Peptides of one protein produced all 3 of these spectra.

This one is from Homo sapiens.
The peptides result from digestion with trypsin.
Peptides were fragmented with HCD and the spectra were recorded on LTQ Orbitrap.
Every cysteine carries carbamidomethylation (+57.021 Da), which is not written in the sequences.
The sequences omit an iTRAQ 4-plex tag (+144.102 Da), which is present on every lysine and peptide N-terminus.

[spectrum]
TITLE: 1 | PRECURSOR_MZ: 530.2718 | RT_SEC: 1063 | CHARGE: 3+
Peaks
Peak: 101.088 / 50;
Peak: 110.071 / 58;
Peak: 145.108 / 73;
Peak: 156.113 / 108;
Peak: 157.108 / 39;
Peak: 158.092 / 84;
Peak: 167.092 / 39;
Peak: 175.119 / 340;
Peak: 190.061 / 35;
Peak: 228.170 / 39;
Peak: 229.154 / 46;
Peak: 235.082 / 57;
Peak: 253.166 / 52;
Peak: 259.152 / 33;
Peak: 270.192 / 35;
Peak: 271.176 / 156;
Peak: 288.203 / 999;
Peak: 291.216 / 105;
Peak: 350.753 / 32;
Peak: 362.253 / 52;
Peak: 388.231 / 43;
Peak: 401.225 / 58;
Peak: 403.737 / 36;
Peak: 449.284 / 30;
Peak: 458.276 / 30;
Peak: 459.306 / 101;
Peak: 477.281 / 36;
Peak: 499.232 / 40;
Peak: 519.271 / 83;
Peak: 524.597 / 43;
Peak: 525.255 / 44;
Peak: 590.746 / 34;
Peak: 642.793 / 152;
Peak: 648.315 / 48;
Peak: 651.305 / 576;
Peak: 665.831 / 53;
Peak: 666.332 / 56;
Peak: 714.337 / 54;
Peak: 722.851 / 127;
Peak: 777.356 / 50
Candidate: NHEEEMKDLR (0.99)
Peaks accounted for:
  110.07 Imm-H
  145.11 tag ion
  157.11 y1-H2O+
  158.09 y1-NH3+
  175.12 y1+
  259.15 b1+
  270.19 y2-H2O+
  271.18 y2-NH3+
  288.20 y2+
  388.23 int. KD
  403.74 y5++
  519.27 int. MKD
  524.60 parent-NH3+++
  525.26 b3+
  642.79 b8-NH3++
  648.32 int. EMKD
  651.31 b8++
  665.83 y9++
  666.33 y9++ isotope

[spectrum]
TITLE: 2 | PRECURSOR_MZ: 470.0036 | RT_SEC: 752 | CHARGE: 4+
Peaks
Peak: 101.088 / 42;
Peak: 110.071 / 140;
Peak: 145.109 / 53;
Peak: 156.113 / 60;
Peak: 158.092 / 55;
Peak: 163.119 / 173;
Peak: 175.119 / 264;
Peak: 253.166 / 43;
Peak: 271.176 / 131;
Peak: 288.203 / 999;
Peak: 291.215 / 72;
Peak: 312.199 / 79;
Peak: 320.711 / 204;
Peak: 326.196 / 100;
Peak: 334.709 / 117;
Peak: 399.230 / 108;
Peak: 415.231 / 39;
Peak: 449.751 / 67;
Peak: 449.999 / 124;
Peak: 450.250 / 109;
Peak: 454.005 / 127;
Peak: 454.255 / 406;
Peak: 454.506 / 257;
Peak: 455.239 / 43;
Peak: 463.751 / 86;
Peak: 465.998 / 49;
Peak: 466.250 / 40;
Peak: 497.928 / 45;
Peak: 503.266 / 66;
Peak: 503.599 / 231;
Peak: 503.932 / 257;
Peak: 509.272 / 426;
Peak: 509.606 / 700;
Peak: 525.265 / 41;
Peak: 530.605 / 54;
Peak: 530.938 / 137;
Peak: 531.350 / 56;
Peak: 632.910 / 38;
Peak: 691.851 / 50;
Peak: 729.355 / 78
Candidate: KNHEEEM(+15.99)KDLR (0.99)
Peaks accounted for:
  110.07 Imm-H
  145.11 tag ion
  158.09 y1-NH3+
  175.12 y1+
  271.18 y2-NH3+
  288.20 y2+
  326.20 b3-NH3++
  334.71 b3++
  399.23 b4++
  454.01 parent-CH4SO++++
  455.24 b5-NH3++
  463.75 b5++
  530.61 b9+++
  531.35 b2+

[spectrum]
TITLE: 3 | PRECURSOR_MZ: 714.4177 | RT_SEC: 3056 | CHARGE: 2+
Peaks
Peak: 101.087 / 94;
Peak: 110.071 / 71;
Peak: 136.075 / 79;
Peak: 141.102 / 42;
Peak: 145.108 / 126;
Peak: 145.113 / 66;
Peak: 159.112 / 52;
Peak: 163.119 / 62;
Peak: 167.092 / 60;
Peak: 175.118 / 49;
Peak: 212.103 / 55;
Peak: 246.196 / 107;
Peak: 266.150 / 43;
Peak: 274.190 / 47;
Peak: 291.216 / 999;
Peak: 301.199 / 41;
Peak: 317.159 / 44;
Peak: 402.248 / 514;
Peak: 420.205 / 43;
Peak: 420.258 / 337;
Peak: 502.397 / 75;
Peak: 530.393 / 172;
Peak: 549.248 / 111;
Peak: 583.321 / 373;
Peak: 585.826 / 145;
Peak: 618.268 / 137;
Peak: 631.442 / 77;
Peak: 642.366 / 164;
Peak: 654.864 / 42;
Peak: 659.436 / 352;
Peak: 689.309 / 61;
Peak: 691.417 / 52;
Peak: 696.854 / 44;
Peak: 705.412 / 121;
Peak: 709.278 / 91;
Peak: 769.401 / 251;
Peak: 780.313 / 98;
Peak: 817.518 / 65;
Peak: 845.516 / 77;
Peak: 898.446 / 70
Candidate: IKEWYEK (0.99)
Peaks accounted for:
  136.08 Imm-Y
  274.19 y1-NH3+
  291.22 y1+
  402.25 y2-H2O+
  420.26 y2+
  502.40 a2+
  530.39 b2+
  583.32 y3+
  585.83 y6++
  631.44 a3+
  659.44 b3+
  705.41 parent-H2O++
  769.40 y4+
  817.52 a4+
  845.52 b4+
  898.45 y5+

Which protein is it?
Keratin, type I cytoskeletal 10 (KRT10, P13645).

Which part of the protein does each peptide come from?
IKEWYEK (178-184), KNHEEEMKDLR (285-295), NHEEEMKDLR (286-295).

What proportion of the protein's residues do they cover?
covered=18; length=584 residues; coverage=3%